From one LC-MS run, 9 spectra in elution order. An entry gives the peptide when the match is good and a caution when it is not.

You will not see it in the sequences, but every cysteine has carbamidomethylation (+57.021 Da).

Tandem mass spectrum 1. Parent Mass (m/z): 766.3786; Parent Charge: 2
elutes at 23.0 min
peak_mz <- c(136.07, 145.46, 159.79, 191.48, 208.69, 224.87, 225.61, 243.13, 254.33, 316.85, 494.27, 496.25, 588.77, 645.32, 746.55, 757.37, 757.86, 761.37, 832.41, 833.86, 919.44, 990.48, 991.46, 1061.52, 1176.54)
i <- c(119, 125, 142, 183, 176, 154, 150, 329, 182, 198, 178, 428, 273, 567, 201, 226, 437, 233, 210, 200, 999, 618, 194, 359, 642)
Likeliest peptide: LEIDAASAHQGYTR - very high, 99%
Mods: none
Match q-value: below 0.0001
Observed mass: 1530.743 Da
Assigned peaks:
- y4, 496.25
- y6, 761.37
- y7, 832.41
- y8, 919.44
- y9, 990.48
- y10, 1061.52
- y11, 1176.54
- y11(2+), 588.77
- y12(2+), 645.32
- b2, 243.13
- p-H2O(2+), 757.37
- p-NH3(2+), 757.86
- imm(Y), 136.07

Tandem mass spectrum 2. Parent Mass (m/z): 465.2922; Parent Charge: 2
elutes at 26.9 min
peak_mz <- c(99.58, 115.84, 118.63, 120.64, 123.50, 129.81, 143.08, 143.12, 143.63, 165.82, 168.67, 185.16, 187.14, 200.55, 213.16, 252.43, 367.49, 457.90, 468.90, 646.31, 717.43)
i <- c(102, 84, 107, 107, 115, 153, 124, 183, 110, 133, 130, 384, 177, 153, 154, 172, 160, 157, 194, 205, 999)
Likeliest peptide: LVAVSTLAR - low, 60%; else anything else - low, 40%
Observed mass: 928.570 Da
Assigned peaks:
- y7, 717.43
- b2, 213.16
- a2, 185.16

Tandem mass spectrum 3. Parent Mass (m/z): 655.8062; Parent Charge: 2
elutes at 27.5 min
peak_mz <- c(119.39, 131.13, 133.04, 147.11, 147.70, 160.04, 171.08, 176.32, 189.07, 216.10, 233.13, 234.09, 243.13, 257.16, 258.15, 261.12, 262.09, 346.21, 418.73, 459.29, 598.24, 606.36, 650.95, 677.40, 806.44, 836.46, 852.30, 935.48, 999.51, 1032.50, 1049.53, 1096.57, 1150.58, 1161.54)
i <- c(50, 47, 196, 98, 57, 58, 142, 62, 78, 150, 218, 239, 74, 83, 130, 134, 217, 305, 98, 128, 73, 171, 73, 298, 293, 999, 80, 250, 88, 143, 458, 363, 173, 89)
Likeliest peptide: CTNEEAFLAQK - very high, 99%
Mods: only the fixed ones
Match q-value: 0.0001
Observed mass: 1309.598 Da
Assigned peaks:
- y1, 147.11
- y3, 346.21
- y4, 459.29
- y5, 606.36
- y6, 677.40
- y7, 806.44
- y8, 935.48
- y9, 1049.53
- y10, 1150.58
- b2, 262.09
- y2-H2O, 257.16
- y2-NH3, 258.15
- y9-NH3, 1032.50
- a1, 133.04
- a2, 234.09
- int(TN), 216.10

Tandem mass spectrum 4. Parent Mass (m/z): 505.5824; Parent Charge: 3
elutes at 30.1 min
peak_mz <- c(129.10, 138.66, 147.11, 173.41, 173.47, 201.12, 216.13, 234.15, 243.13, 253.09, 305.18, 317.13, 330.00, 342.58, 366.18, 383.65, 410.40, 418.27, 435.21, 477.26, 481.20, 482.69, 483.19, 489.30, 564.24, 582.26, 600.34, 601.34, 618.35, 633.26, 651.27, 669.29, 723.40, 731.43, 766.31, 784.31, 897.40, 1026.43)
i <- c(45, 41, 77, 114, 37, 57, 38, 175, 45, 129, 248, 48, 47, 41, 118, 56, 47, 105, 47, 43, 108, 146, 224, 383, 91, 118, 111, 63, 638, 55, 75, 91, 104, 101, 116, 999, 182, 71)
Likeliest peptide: DHLDTSDIEAIASK - very high, 99%
Mods: none
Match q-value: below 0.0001
Observed mass: 1513.725 Da
Assigned peaks:
- y1, 147.11
- y2, 234.15
- y3, 305.18
- y4, 418.27
- y5, 489.30
- y6, 618.35
- y7, 731.43
- b2, 253.09
- b3, 366.18
- b4, 481.20
- b5, 582.26
- b6, 669.29
- b7, 784.31
- b8, 897.40
- b9, 1026.43
- y1-H2O, 129.10
- y2-H2O, 216.13
- y4-NH3(2+), 201.12
- y6-H2O, 600.34
- b5-H2O, 564.24
- b6-H2O, 651.27
- b7-H2O, 766.31
- b7-H2O(2+), 383.65
- int(IE), 243.13

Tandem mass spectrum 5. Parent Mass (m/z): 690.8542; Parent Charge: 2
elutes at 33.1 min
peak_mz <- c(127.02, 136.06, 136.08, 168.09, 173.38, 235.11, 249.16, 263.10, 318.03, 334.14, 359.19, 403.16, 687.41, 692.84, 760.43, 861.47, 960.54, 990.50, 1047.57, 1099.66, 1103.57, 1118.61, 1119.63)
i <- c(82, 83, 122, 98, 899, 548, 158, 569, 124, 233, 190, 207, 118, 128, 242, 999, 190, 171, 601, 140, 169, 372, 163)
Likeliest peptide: DFASVTNTVDLAK - high, 90%
Mods: none
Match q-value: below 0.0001
Observed mass: 1379.694 Da
Assigned peaks:
- y7, 760.43
- y8, 861.47
- y9, 960.54
- y10, 1047.57
- y11, 1118.61
- b2, 263.10
- b3, 334.14
- b4-H2O, 403.16
- a2, 235.11

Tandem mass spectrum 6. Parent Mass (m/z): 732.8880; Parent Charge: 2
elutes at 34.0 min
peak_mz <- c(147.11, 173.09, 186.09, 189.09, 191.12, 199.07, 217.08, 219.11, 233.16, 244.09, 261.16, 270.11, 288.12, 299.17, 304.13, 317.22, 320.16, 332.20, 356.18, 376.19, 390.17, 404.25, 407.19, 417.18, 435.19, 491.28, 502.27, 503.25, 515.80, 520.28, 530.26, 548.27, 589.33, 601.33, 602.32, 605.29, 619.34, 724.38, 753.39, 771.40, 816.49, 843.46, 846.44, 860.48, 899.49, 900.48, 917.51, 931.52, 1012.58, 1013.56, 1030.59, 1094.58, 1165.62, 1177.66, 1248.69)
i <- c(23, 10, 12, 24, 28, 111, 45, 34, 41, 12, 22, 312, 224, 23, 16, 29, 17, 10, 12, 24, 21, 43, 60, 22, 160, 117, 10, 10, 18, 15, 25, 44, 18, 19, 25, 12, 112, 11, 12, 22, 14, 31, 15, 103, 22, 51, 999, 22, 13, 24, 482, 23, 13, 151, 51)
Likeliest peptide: LGEAYDSLIQTVR - high, 90%
Mods: none
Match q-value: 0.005
Observed mass: 1463.761 Da
Assigned peaks:
- y7, 816.49
- y8, 931.52
- y9, 1094.58
- y10, 1165.62
- p-NH3(2+), 724.38

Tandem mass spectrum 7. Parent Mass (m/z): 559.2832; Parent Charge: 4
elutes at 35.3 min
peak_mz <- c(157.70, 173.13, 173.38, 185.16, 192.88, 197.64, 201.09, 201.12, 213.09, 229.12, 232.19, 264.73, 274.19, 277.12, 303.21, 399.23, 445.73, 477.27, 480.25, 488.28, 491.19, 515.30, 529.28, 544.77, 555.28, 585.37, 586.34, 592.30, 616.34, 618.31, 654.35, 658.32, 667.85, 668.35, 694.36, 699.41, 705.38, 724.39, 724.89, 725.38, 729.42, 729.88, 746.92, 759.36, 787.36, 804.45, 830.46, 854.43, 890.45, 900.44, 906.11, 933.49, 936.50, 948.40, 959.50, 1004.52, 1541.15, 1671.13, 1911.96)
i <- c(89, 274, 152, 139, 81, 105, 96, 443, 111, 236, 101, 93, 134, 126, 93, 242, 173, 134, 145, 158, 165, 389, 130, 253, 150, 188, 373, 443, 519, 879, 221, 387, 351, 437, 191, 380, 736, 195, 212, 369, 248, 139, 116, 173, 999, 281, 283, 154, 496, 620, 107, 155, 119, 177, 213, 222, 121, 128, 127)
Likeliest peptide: VRESGEELVFEEMLAPDRK - very high, 99%
Mods: none
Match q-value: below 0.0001
Observed mass: 2233.104 Da
Assigned peaks:
- y2, 303.21
- y4, 515.30
- y5, 586.34
- y6, 699.41
- y7, 830.46
- y8, 959.50
- y8(2+), 480.25
- y9(2+), 544.77
- y10(2+), 618.31
- y11(2+), 667.85
- y12(2+), 724.39
- b5, 529.28
- b6, 658.32
- b7, 787.36
- b8, 900.44
- b13-H2O(2+), 759.36
- y11(2+) 13C, 668.35
- y12(2+) 13C, 724.89

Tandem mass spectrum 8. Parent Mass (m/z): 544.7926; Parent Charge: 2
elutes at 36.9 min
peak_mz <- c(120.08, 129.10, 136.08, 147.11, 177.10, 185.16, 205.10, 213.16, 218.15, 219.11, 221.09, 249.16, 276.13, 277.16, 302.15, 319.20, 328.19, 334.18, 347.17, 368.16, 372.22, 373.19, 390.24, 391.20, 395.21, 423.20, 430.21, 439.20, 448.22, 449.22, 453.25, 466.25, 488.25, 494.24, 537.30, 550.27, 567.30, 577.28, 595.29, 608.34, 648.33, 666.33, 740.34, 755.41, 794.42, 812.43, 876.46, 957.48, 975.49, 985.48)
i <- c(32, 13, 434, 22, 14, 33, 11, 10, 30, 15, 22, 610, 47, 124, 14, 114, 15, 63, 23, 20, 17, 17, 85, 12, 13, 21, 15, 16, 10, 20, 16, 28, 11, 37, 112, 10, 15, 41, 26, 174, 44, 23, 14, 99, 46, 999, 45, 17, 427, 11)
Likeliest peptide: IYGFAFATAK - very high, 99%
Mods: none
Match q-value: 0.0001
Observed mass: 1087.571 Da
Assigned peaks:
- y1, 147.11
- y2, 218.15
- y3, 319.20
- y4, 390.24
- y5, 537.30
- y6, 608.34
- y7, 755.41
- y8, 812.43
- y9, 975.49
- y9(2+), 488.25
- b2, 277.16
- b3, 334.18
- y1-H2O, 129.10
- y4-H2O, 372.22
- y8-H2O, 794.42
- y9-H2O, 957.48
- a2, 249.16
- int(GF-CO), 177.10
- int(GF), 205.10
- int(FA), 219.11
- int(YG), 221.09
- int(GFA), 276.13
- int(YGF), 368.16
- int(AFAT), 391.20
- int(GFAF), 423.20
- int(YGFA), 439.20
- imm(F), 120.08
- imm(Y), 136.08

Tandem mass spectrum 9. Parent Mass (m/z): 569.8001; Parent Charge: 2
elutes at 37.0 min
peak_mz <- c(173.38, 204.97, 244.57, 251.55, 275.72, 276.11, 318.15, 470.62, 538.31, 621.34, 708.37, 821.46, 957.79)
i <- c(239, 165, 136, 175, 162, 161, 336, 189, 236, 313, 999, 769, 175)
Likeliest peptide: LGM(ox)LSFDALR - high, 90%
Mods: oxidation on M3
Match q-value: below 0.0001
Observed mass: 1137.586 Da
Assigned peaks:
- y5, 621.34
- y6, 708.37
- y7, 821.46
- b3, 318.15

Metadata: The sample under study is from Ferrimicrobium acidiphilum DSM 19497. Sample details: strain: DSM 19497; material: cells. Digestion: trypsin. Spectra from Orbitrap Fusion, fragmentation method HCD.